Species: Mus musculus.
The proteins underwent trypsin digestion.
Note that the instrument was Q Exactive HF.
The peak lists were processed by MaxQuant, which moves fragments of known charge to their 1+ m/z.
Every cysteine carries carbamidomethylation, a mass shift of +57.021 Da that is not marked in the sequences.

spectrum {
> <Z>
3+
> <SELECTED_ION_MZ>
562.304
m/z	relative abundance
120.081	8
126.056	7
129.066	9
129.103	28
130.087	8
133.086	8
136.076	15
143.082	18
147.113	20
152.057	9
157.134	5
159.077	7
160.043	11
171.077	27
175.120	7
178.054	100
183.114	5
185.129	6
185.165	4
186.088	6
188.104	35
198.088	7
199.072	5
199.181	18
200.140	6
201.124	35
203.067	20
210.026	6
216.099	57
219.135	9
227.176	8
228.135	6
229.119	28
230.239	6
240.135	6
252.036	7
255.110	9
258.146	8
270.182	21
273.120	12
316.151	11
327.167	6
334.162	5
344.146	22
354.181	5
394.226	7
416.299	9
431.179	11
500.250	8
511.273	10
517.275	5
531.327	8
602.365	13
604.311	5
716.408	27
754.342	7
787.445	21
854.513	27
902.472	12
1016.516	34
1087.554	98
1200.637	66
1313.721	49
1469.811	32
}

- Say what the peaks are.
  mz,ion
147.113,y1
416.299,y3
531.327,y4
602.365,y5
716.408,y6
787.445,y7
394.226,y7 2+
902.472,y8
1016.516,y9
1087.554,y10
1200.637,y11
1313.721,y12
1469.811,y14
216.099,b2
273.120,b3
129.103,y1-H2O
130.087,y1-NH3
200.140,y3-NH3 2+
500.250,y9-NH3 2+
198.088,b2-H2O
199.072,b2-NH3
255.110,b3-H2O
354.181,b4-H2O
188.104,a2
157.134,internal-LA-CO
159.077,internal-TG
185.129,internal-LA
186.088,internal-AN
199.181,internal-IL-CO
227.176,internal-IL
240.135,internal-TGV-H2O
258.146,internal-TGV
270.182,internal-GVI

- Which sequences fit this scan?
  - NTGVILANDANADRLK: very high

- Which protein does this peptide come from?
  28S rRNA (cytosine-C(5))-methyltransferase (Nop2, Q922K7), residues 393 to 408.

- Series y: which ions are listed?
  y1, y3, y4, y5, y6, y7, y8, y9, y10, y11, y12 and y14.

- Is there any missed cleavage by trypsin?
  1, on the C-terminal side of R14.